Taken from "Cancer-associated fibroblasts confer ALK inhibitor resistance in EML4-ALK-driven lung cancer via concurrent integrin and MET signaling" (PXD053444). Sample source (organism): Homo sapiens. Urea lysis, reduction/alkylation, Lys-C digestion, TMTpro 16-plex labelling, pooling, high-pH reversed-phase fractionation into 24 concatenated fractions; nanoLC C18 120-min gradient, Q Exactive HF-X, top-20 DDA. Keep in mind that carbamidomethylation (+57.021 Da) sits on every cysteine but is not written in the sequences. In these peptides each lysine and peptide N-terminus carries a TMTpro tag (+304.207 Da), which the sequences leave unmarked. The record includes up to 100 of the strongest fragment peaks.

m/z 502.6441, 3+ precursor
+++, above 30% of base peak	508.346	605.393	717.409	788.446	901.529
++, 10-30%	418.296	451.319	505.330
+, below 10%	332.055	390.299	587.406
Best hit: LSPDAIPGK
Confidence in the match: secure
Mods: only the fixed ones
Molecular formula: C56[13C]14H118N12[15N]4O19
Error: -0.4 ppm
Share of listed intensity explained: 98%
Backbone bonds with an ion: 7 of 8
Organism: Homo sapiens
Measured neutral mass: 1504.910 Da
Matched peaks:
788.446  b5+
605.393  y3+
717.409  b4+
901.529  b6+
508.346  y2+
505.330  b2+
451.319  y1+
418.296  b1+
390.299  a1+